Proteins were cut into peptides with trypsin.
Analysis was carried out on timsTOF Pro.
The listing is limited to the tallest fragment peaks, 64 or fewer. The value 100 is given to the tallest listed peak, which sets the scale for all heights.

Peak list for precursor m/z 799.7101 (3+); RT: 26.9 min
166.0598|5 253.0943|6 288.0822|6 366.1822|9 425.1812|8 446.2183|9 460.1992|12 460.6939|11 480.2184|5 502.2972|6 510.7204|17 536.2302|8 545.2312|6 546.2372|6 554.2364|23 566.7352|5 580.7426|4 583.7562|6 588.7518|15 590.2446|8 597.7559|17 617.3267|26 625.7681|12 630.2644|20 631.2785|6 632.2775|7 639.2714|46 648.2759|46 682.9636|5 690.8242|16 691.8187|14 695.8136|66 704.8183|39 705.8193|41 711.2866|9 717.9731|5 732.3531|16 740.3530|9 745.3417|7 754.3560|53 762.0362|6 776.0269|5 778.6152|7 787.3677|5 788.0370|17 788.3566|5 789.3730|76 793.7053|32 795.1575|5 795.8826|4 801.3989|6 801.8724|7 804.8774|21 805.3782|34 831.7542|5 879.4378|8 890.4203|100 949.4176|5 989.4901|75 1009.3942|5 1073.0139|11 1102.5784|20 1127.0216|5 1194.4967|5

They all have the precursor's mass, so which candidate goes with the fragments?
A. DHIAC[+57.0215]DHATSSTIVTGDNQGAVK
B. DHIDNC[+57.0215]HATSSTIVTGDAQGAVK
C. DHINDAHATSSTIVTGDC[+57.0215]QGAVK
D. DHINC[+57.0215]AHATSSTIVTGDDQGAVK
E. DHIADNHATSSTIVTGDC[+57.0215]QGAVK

It's D: DHINC[+57.0215]AHATSSTIVTGDDQGAVK. How many b and y ions match? 6 for A, 4 for B, 6 for C, 22 for D and 5 for E.

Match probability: 0.99
Fragment matches:
y5	502.2972
y6 +D	617.3267
y7 +D	732.3531
y8 +G	789.3730
y9 +T	890.4203
y10 +V	989.4901
y11 +I	1102.5784
y18 2+	879.4378
y21 2+ +INC[+57.0215]	1073.0139
b2 +DH	253.0943
b3 +I	366.1822
b4 +N	480.2184
b6 +C[+57.0215]A	711.2866
b8 2+ +HA	460.1992
b9 2+ +T	510.7204
b10 2+ +S	554.2364
b11 +S	1194.4967
b11 2+	597.7559
b12 2+ +T	648.2759
b13 2+ +I	704.8183
b14 2+ +V	754.3560
b15 2+ +T	804.8774
b10-H2O 2+	545.2312
b11-H2O 2+	588.7518
b12-H2O 2+	639.2714
b13-H2O 2+	695.8136
b14-H2O 2+	745.3417
b15-H2O 2+	795.8826
prec-H2O 3+	793.7053
int. GDD	288.0822
b15 2+ M+1	805.3782